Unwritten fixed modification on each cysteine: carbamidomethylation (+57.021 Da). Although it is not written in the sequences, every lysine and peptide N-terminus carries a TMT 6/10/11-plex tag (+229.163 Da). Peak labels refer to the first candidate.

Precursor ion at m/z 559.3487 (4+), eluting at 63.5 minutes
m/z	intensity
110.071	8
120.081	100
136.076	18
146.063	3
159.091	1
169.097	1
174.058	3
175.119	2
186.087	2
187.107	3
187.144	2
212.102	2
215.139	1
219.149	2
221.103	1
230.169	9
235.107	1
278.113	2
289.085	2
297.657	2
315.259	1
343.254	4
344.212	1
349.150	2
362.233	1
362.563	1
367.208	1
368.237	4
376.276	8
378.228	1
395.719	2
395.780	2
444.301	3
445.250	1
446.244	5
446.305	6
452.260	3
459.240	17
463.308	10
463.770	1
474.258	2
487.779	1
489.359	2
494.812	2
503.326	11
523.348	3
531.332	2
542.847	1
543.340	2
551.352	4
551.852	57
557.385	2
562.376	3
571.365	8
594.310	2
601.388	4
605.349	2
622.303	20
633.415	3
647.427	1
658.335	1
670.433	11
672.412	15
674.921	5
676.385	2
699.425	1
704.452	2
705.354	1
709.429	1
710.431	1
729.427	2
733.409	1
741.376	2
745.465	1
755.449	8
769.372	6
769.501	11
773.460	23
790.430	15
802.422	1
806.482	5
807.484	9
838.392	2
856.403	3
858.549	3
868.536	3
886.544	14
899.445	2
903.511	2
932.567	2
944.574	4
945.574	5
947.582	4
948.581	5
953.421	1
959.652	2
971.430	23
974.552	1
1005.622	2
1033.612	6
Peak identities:
  376.28 y1
  395.78 y3^2+
  446.31 y4^2+
  503.33 y5^2+
  551.85 y6^2+
  368.24 y6^3+
  601.39 y7^2+
  674.92 y8^2+
  343.25 b1
  444.30 b2
  557.39 b3
  672.41 b4
  773.46 b5
  886.54 b6
  1033.61 b7
  494.81 y5-17^2+
  542.85 y6-18^2+
  543.34 y6-17^2+
  755.45 b5-18
  868.54 b6-18
  315.26 a1
  858.55 a6
  1005.62 a7
  745.47 prec^3+
  187.14 internal TL-28
  212.10 internal PN
  215.14 internal TL
  120.08 F immonium
  230.17 cleaved tag
Putative peptide: LTLDTIFVPNTGKK (99%)
Elemental formula: C95[13C]12H179N20[15N]3O27 | Calculated mass: 2233.3654 Da | Mass error: +0.1 ppm | Intensity explained: 52% | Cleavages seen: 12 of 13 | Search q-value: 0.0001 | Source protein: Non-selective voltage-gated ion channel VDAC3 (Vdac3, Q60931) | Position in protein: 97-110 | Precursor neutral mass: 2233.366 Da | Stretches of unproven order: G12-K13
Another precursor seems to contribute: DFLAGGIAAAVSK/3 at m/z 560.00, with y2 463.31, y3 562.38, b3 605.35, y4 633.42, b4 676.39, y5 704.45, b5 733.41, b6 790.43, b7 903.51, b8 974.55

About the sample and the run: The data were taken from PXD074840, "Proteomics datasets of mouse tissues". Organism of origin: Mus musculus. Sample conditions: strain: C57BL/6N; sex: male and female mixed in TMT set. Digestion protease: trypsin. Instrument: Orbitrap Exploris 240, HCD.